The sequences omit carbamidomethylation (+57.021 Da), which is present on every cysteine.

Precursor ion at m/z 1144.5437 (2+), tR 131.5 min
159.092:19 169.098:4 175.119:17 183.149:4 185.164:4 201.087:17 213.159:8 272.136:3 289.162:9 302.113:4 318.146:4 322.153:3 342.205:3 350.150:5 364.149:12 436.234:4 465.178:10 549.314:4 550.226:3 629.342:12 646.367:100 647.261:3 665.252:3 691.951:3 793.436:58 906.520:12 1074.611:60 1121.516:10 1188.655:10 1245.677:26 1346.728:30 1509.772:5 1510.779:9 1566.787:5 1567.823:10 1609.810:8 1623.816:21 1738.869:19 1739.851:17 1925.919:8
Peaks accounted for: {"159.09": "Imm-W", "169.10": "PA internal", "175.12": "y1", "201.09": "b2", "272.14": "y2-NH3", "289.16": "y2", "302.11": "WD internal", "322.15": "YW-CO internal", "350.15": "YW internal", "364.15": "b3", "436.23": "y3", "465.18": "YWD internal", "549.31": "y4", "550.23": "b4", "629.34": "y5-NH3", "646.37": "y5", "665.25": "b5", "793.44": "y6", "906.52": "y7", "1074.61": "y9", "1188.66": "y10", "1245.68": "y11", "1346.73": "y12", "1509.77": "y13", "1510.78": "y13 isotope", "1623.82": "y15", "1738.87": "y16"}
Possible sequences: {"EAYWDGGYTGNPALFPLFNR": "99%"}
Mods: none
Monoisotopic mass: 2287.0698 Da
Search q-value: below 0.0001
Protein match: Phospholipase, patatin-like family (SPO2064, Q5LRR1)
Residues: 196-215
Organism: Ruegeria pomeroyi
Neutral mass: 2287.073 Da

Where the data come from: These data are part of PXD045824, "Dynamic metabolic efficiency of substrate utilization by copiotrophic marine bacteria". The study covers Alteromonas macleodii and Ruegeria pomeroyi DSS-3. Experimental condition: strain: DSS-3; material: cells; medium: acetate. Protease for the digest: trypsin. For these measurements the instrument was Orbitrap Fusion.